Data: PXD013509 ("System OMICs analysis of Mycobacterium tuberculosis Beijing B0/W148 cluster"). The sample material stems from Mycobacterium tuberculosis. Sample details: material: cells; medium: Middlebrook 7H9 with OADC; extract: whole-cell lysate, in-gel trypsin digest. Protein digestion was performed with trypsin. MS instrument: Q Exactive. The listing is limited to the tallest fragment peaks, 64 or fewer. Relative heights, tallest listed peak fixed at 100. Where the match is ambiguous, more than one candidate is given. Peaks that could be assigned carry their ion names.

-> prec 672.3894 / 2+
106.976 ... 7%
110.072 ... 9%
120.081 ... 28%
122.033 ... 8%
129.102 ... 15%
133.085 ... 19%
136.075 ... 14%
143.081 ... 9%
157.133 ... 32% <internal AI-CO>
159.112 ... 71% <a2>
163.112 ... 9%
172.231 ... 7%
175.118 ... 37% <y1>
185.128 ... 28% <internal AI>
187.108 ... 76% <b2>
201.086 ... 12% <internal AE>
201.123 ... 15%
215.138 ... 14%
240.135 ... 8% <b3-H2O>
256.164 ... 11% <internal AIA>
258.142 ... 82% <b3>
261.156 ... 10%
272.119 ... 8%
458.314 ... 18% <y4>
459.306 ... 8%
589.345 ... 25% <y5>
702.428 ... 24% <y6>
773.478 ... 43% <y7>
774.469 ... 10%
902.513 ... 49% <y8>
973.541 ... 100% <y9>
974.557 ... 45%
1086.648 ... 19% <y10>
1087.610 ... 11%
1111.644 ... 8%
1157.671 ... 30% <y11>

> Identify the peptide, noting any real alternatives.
{"SVAIAEALMGLLR": "99%"}